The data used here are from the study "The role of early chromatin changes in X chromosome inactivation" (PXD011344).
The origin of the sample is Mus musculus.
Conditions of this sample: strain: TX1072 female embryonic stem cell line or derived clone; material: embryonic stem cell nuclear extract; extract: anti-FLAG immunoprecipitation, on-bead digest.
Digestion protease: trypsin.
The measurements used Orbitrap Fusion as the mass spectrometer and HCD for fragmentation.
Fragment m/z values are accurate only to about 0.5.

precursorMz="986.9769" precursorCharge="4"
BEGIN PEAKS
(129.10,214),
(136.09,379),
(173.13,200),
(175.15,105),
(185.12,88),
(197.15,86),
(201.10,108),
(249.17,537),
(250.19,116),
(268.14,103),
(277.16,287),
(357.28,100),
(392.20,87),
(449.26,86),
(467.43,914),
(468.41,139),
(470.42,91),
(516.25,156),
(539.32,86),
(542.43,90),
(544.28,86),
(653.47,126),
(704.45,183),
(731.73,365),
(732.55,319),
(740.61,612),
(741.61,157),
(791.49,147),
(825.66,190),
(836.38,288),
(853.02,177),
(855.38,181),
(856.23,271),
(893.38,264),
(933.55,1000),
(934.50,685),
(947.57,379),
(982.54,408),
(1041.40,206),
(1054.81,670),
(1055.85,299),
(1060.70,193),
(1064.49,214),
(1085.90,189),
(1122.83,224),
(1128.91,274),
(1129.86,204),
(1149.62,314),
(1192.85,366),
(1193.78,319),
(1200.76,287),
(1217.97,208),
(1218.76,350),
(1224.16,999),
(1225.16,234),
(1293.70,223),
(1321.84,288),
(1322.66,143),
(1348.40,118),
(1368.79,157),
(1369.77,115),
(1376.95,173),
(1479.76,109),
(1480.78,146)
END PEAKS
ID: YLATIEKQLENGGGSSSESQTDRATAGMEPPSLFGSTK (90%)
PTMs: none | Molecular formula: C166H266N46O63S | Intensity explained: 44% | Bond coverage: 14 of 37 | Protein match: Nuclear pore complex protein Nup50 (Nup50, Q9JIH2) | Position in protein: 192-229 | Taxon: Mus musculus | Precursor neutral mass: 3943.878 Da | Order taken from the database: Y1-L2, A3-T4, K7-Q8, E10-S15, S16-E18, S19-A26, M28-E29, P31-L33, G35-K38
Peak annotations: y1-H2O 129.10, imm Y 136.09, a2 249.17, b2 277.16, y4 392.20, b4 449.26, y9²⁺ 467.43, y5 539.32, b5-H2O 544.28, a7 791.49, y8 836.38, y9 933.55, y9 M+1 934.50, b8 947.57, parent-H2O⁴⁺ 982.54, y20²⁺ 1041.40, b9 1060.70, y32³⁺ 1085.90, y33³⁺ 1128.91, y23²⁺ 1192.85, y27²⁺ or y13 1321.84, b26²⁺ 1348.40, b27²⁺ 1376.95